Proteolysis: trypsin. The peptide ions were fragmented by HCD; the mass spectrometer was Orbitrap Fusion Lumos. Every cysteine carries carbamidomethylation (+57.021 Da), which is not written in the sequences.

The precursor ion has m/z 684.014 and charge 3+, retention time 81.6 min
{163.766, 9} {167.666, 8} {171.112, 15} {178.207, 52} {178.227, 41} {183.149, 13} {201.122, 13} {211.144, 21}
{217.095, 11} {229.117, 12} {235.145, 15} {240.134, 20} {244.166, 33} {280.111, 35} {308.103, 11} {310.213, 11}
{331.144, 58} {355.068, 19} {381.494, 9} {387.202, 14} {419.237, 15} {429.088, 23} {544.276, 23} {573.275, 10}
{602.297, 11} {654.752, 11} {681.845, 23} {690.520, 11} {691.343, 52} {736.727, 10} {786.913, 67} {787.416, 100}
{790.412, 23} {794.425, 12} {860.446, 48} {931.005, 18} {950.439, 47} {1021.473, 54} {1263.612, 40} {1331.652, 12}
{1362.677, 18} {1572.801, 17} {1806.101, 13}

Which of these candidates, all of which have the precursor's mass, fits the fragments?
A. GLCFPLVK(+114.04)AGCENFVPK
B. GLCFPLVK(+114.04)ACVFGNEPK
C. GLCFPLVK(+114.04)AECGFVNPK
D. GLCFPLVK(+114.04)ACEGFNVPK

Answer: B, GLCFPLVK(+114.04)ACVFGNEPK. The counts of b and y ions that match are 12 for A, 15 for B, 12 for C and 13 for D.

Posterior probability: 0.99
Peaks accounted for: 244.166 y(2), 544.276 y(5), 691.343 y(6), 790.412 y(7), 950.439 y(8), 1021.473 y(9), 1263.612 y(10), 1362.677 y(11), 681.845 y(11)^2+, 1572.801 y(13), 786.913 y(13)^2+, 860.446 y(14)^2+, 171.112 b(2), 331.144 b(3), 787.416 b(7), 183.149 int(PL-CO), 211.144 int(PL), 310.213 int(PLV)